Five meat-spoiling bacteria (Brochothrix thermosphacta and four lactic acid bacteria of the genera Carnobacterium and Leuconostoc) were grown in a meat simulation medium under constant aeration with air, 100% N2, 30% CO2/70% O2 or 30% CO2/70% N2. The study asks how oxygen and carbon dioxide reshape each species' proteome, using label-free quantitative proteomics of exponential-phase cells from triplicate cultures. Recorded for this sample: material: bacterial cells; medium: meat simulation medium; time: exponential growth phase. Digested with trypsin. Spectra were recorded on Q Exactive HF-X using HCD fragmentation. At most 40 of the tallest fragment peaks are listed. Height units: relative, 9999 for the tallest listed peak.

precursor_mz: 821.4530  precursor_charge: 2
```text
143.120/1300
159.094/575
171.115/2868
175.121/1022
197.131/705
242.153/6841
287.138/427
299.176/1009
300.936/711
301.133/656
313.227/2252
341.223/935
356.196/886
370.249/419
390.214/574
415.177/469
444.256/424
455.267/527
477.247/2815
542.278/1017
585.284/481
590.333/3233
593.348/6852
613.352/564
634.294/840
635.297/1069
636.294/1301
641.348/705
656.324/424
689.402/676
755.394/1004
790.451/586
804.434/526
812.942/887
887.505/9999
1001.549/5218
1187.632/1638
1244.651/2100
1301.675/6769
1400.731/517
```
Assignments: 175.121 = y1; 390.214 = y3; 477.247 = y4; 590.333 = y5; 689.402 = y6; 790.451 = y7; 887.505 = y8; 444.256 = y8++; 1001.549 = y9; 1187.632 = y10; 1244.651 = y11; 1301.675 = y12; 171.115 = b2; 242.153 = b3; 341.223 = b4; 455.267 = b6; 641.348 = b7; 755.394 = b8; 143.120 = a2; 313.227 = a4; 613.352 = a7; 812.942 = precursor-NH3++; 299.176 = int(AAVG); 301.133 = int(WN); 415.177 = int(GGWN); 159.094 = immonium W
Potential peptides:
#1 VAAVGGWNPTVISSQR | firm, 99%
Elemental formula: C72H116N22O22
Theoretical neutral mass: 1640.8635 Da
Error: +17.0 ppm
Measured neutral mass: 1640.891 Da